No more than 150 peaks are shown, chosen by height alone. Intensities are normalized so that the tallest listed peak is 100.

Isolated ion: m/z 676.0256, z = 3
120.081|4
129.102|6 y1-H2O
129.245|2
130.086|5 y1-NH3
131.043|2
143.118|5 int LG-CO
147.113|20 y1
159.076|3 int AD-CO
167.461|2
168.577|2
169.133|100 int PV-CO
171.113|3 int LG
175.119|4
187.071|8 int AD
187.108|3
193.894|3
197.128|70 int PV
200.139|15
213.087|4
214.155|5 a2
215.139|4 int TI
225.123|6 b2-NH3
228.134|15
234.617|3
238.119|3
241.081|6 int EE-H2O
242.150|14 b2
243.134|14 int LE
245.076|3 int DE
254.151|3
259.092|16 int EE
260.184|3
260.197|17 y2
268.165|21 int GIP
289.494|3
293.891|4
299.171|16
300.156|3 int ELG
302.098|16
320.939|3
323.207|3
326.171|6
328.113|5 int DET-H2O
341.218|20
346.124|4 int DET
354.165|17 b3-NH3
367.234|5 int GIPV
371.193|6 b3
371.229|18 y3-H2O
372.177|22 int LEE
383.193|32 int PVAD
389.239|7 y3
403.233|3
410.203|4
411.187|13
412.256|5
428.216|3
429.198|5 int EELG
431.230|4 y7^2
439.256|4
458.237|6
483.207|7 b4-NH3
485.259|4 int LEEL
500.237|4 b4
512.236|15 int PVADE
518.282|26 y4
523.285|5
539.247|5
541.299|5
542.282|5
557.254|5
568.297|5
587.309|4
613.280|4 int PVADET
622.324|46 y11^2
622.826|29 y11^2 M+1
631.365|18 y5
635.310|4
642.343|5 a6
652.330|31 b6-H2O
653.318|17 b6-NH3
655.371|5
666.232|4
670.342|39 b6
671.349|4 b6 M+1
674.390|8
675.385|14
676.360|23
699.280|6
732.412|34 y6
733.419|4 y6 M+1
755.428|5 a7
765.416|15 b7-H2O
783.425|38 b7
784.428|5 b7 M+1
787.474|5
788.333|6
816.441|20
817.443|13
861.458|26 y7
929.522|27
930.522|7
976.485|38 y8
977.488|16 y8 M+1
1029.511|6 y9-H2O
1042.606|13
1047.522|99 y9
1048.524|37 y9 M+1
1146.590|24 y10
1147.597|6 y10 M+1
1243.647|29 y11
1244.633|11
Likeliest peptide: QLEELGIPVADETIEELK (90%) or QLEEGLIPVADETIEELK (5%)
The peaks leave doubt about the order of one residue pair.
Modifications: none | Elemental formula: C89H148N20O33 | Calculated monoisotopic mass: 2025.0518 Da | Error: +1.6 ppm | Share of listed intensity explained: 74% | Cleavages seen: 15 of 17 | Protein match: GTP-binding protein (THSYN_25450, A0A2K8UEL8) | Protein positions: 45-62 | Taxon: Candidatus Thiodictyon | Observed mass: 2025.055 Da

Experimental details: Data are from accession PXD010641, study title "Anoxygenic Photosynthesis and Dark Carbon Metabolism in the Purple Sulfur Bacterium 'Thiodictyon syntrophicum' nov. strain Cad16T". The sample originates from Candidatus Thiodictyon syntrophicum str. Cad16. Cell pellets lysed in sodium deoxycholate, sonicated, digested with iST kit; nanoLC C18 column, Q Exactive DDA, label-free quantification with MaxQuant. Recorded for this sample: strain: Cad16T; genome: GCA_002813775.1; material: cells from in situ dialysis bag culture; medium: autotrophic Pfennig's medium II; setting: Lake Cadagno chemocline, in situ. Digestion of the proteins employed trypsin. The spectra come from Q Exactive, and fragmentation was by HCD.